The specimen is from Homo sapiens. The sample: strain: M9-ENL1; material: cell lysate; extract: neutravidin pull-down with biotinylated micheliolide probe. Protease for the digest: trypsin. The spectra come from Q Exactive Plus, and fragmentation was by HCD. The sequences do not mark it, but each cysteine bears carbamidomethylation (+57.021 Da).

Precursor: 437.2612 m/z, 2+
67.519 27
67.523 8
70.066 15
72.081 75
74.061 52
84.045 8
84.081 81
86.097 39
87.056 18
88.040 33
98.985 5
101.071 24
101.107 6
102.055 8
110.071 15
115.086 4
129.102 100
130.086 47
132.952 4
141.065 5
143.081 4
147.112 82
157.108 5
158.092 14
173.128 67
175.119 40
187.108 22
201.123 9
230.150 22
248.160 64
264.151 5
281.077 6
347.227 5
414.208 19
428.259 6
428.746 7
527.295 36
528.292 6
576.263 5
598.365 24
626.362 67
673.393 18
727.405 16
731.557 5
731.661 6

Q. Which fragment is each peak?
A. 129.102 (y1-H2O), 147.112 (y1), 84.081 (imm(K-NH3)), 72.081 (imm(V)), 626.362 (b5), 173.128 (internal VT-CO), 248.160 (y2), 74.061 (imm(T)), 130.086 (y1-NH3), 86.097 (imm(L/I)), 527.295 (b4), 101.071 (imm(Q)), 598.365 (a5), 230.150 (y2-H2O), 414.208 (b3), 727.405 (b6), 201.123 (internal VT), 84.045 (imm(E-H2O)), 102.055 (imm(E)), 428.746 (precursor-NH3²⁺), 101.107 (imm(K)), 428.259 (precursor-H2O²⁺), 264.151 (b4²⁺), 347.227 (y3)

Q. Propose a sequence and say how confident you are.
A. RQELVTK (confidence 95%)

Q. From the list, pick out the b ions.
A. b3, b4, b5 and b6.

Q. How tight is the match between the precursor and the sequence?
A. The theoretical value, m/z 437.2613, yields a relative error of -0.1 ppm.

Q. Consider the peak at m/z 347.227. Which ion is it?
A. The ion y3 accounts for m/z 347.227: the last 3 residues (VTK), charge 1+.